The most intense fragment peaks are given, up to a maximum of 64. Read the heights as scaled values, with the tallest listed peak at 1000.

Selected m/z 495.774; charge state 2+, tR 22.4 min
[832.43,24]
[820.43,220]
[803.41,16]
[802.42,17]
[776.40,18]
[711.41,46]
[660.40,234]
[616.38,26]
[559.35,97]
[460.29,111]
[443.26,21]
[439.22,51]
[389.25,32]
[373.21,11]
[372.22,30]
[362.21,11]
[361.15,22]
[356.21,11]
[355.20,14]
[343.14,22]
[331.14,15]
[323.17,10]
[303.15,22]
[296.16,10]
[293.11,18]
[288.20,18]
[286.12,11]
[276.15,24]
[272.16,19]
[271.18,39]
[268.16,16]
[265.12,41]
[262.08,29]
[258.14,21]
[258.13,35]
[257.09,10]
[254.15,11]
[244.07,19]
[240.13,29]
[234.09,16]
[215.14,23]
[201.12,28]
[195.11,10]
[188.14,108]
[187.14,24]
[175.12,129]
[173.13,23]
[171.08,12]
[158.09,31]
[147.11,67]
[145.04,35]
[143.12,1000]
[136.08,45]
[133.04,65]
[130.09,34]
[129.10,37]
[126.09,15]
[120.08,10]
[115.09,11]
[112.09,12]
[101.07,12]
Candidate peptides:
1. (cam)-LC(cam)TVATLR - 0.90
Modifications: carbamidomethylation on the N-terminus and carbamidomethylation on C2 | Calculated monoisotopic mass: 989.5328 Da | Explained intensity: 74% | Bonds covered: 7 of 7 | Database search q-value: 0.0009 | Measured neutral mass: 989.533 Da | Residues the ladder does not order: none
Ion assignments:
112.09,immonium R-NH3
133.04,immonium C(cam)
143.12,a1
158.09,y1-NH3
173.13,internal TV-CO
175.12,y1
187.14,internal TL-CO
201.12,internal TV
215.14,internal TL
234.09,internal C(cam)T-CO
244.07,internal C(cam)T-H2O
254.15,internal TVA-H2O
262.08,internal C(cam)T
271.18,y2-NH3
272.16,internal TVA
288.20,y2
303.15,a2
331.14,b2
343.14,internal C(cam)TV-H2O
361.15,internal C(cam)TV
372.22,y3-NH3
373.21,internal TVAT
389.25,y3
443.26,y4-NH3
460.29,y4
559.35,y5
660.40,y6
802.42,y7-H2O
803.41,y7-NH3
820.43,y7

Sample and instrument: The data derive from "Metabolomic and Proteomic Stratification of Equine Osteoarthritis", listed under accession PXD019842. The sample was prepared from Equus caballus. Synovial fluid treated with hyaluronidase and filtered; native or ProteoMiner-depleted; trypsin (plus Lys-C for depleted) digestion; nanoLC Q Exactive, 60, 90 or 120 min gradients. Sample details: material: synovial fluid; extract: ProteoMiner depleted. The protease here was trypsin. The instrument used was Q Exactive.